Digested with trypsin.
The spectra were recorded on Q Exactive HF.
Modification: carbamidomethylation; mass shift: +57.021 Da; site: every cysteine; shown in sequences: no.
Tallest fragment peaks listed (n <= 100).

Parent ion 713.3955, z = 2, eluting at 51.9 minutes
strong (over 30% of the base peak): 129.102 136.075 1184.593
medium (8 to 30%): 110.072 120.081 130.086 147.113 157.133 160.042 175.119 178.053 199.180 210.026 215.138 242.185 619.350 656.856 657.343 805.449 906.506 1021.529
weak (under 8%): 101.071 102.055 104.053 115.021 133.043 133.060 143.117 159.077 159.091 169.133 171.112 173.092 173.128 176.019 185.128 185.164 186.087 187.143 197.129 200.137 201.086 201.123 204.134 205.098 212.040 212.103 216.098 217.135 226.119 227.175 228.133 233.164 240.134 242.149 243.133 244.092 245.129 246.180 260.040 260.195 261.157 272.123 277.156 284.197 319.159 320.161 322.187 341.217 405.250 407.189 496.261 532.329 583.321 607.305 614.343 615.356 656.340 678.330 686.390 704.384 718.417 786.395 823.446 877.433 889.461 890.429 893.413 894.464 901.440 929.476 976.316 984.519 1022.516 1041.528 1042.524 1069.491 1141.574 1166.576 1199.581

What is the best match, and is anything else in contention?
IKYDTSVSPIFR, 0.90

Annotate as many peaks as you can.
{"F immonium": 120.081, "Y immonium": 136.075, "y1": 175.119, "b2": 242.185, "y2": 322.187, "b3": 405.250, "int(KYD)": 407.189, "b9++": 496.261, "y4": 532.329, "y5": 619.350, "y11++": 656.856, "precursor-H2O++": 704.384, "y6": 718.417, "y7": 805.449, "b8-NH3": 877.433, "y8-NH3": 889.461, "b8": 894.464, "y8": 906.506, "y9": 1021.529, "y10-H2O": 1166.576, "y10": 1184.593}

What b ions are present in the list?
b2, b3, b8 and b9.

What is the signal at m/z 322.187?
Identity of m/z 322.187: y2 - the last 2 residues (FR), charge 1+.